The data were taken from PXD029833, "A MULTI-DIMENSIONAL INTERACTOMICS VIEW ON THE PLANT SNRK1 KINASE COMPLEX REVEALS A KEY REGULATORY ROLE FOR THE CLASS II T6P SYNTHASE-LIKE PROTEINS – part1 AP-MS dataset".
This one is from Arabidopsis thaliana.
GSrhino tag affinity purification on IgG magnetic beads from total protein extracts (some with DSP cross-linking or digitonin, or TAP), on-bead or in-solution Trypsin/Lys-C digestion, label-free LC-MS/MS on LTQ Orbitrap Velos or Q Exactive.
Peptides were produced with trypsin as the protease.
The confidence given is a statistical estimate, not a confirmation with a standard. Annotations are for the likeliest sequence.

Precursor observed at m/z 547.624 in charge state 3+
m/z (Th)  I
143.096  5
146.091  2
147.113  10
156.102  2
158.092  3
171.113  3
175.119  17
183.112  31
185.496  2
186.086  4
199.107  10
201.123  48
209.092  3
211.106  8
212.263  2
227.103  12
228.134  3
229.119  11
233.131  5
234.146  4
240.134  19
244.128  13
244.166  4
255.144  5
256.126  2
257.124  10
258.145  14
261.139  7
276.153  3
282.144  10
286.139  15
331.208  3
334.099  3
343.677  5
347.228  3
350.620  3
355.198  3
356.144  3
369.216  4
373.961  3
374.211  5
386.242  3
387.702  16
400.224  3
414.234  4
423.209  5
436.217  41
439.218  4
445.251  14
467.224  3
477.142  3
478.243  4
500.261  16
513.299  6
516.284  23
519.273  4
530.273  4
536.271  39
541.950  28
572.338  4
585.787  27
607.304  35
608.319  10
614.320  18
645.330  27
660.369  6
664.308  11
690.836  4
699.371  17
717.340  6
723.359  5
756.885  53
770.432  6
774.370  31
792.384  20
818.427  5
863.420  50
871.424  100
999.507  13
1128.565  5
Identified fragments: 175.12 y1 +R | 374.21 y3 +AQ | 445.25 y4 +A | 516.28 y5 +A | 645.33 y6 +E | 774.37 y7 +E | 871.42 y8 +P | 436.22 y8 2+ | 999.51 y9 +K | 500.26 y9 2+ | 1128.57 y10 +E | 614.32 y11 2+ +V | 699.37 y13 2+ +GI | 756.89 y14 2+ +D | 244.13 b2 +KD | 414.23 b4 +GI | 513.30 b5 +V | 770.43 b7 +EK | 158.09 y1-NH3 | 227.10 b2-NH3 | 199.11 b4-NH3 2+ | 541.95 precursor-NH3 3+ | 171.11 internal GI | 240.13 internal EK-H2O | 258.15 internal EK | 286.14 internal DGI | 355.20 internal EKP | 356.14 internal PEE
Peptide matches:
* KDGIVEKPEEAAAQR	99%
Modified residues: none
Bond coverage: 12 of 14
Precursor neutral mass: 1639.850 Da
Order taken from the database: G3-I4, A13-Q14
Likely interfering peptide: EVAGQAPYEK, 2+, precursor 546.27. Ions: 147.11 y1 | 229.12 b2 | 276.15 y2 | 439.22 y3 | 536.27 y4 | 607.30 y5 | 792.38 y7 | 863.42 y8